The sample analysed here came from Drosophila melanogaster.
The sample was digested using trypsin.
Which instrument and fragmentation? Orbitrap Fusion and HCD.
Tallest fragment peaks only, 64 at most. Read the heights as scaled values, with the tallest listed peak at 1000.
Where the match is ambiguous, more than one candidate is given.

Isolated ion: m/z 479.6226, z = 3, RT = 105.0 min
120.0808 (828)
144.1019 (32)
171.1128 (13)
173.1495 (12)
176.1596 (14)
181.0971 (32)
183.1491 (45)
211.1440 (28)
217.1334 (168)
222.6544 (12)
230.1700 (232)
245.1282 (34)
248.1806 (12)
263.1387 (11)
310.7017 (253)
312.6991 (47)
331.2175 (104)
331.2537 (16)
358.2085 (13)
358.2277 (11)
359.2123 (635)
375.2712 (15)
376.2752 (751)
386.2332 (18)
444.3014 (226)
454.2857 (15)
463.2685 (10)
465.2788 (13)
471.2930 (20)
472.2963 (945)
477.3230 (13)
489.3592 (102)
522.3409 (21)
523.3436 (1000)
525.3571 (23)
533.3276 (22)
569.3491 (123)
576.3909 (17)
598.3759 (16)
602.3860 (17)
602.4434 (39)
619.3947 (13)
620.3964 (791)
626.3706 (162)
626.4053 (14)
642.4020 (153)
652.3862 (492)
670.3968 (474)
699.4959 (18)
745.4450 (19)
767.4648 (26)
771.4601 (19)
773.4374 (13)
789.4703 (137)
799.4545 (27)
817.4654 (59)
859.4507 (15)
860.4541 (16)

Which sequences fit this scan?
[TMT6plex]-EIPTFPFK[TMT6plex] 0.99

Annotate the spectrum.
* 120.0808 = immonium F
* 183.1491 = IP-CO internal
* 211.1440 = IP internal
* 217.1334 = FP-CO internal
* 230.1700 = tag ion
* 245.1282 = FP internal
* 310.7017 = y3 2+
* 331.2175 = a1
* 359.2123 = b1
* 376.2752 = y1
* 444.3014 = a2
* 454.2857 = b2-H2O
* 472.2963 = b2
* 523.3436 = y2
* 569.3491 = b3
* 602.3860 = y3-H2O
* 620.3964 = y3
* 642.4020 = a4
* 652.3862 = b4-H2O
* 670.3968 = b4
* 767.4648 = y4
* 789.4703 = a5
* 799.4545 = b5-H2O
* 817.4654 = b5